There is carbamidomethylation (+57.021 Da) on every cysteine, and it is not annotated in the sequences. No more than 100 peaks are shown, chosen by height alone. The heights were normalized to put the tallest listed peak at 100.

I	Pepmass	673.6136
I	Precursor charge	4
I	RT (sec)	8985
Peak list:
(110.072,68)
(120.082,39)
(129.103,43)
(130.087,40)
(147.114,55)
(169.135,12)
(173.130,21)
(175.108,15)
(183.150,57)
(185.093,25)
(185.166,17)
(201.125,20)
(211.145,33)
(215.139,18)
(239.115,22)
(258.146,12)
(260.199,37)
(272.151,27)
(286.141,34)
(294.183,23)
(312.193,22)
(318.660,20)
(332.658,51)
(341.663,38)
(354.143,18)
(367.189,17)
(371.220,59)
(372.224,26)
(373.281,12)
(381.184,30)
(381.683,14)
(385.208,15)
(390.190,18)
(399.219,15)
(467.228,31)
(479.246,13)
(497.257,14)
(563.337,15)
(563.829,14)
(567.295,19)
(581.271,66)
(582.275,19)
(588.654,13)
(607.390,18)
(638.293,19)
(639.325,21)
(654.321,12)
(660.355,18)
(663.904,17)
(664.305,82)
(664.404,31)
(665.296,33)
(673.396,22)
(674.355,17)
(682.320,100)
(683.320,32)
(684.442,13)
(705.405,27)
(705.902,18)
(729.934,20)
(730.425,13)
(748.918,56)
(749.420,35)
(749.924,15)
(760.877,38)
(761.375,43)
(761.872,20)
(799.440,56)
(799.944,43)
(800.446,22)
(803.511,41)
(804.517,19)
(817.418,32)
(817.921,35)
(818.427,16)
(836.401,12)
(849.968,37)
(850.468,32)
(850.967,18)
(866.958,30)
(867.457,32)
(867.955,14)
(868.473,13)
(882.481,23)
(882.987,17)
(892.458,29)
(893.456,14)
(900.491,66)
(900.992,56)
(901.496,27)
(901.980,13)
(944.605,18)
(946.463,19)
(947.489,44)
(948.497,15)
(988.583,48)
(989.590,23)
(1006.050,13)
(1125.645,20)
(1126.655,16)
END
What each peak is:
- y1 +K, 147.114
- y2 +L, 260.199
- y3 +L, 373.281
- y5 +SF, 607.390
- y7 +PV, 803.511
- y9 +GQ, 988.583
- y10 +H, 1125.645
- y13(2+) +GNL, 705.405
- y14(2+) +S, 748.918
- y15(2+) +T, 799.440
- y16(2+) +T, 849.968
- y17(2+) +T, 900.491
- b2 +HT, 239.115
- b3 +D, 354.143
- b4 +I, 467.228
- b5 +N, 581.271
- b6 +T, 682.320
- b6(2+), 341.663
- b7(2+) +P, 390.190
- b8 +L, 892.458
- b9(2+) +T, 497.257
- y1-18, 129.103
- y1-17, 130.087
- b6-18, 664.305
- b6-17, 665.296
- b6-18(2+), 332.658
- b7-18(2+), 381.184
- a6, 654.321
- PL-28 internal, 183.150
- PL internal, 211.145
- LT internal, 215.139
- TPL-18 internal, 294.183
- TPL internal, 312.193
- imm(H), 110.072
- imm(F), 120.082
- b7-18(2+) 13C, 381.683
- b5 13C, 582.275
- b6 13C, 683.320
- y13(2+) 13C, 705.902
- y14(2+) 13C, 749.420
- y14(2+) 13C2, 749.924
- y15(2+) 13C, 799.944
- y15(2+) 13C2, 800.446
- y7 13C, 804.517
- y16(2+) 13C, 850.468
- y16(2+) 13C2, 850.967
- b8 13C, 893.456
- y17(2+) 13C, 900.992
- y17(2+) 13C2, 901.496
- y9 13C, 989.590
- y10 13C, 1126.655
Candidate sequences:
- HTDINTPLTTTSGNLHGQPVSFLLK, probability 99%
Theoretical neutral mass: 2690.4028 Da
Precursor mass error: +8.4 ppm
Backbone bonds with an ion: 18 of 24
Protein: Arginase-1 (ARG1, P05089)
Protein positions: 126-150
Observed mass: 2690.425 Da
Stretches of unproven order: H1-T2, G13-L15, G17-Q18, P19-V20, S21-F22

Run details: The sample under study is from Homo sapiens. Sample conditions: method: Q Exactive, LC-MS/MS. The peptide ions were fragmented by HCD.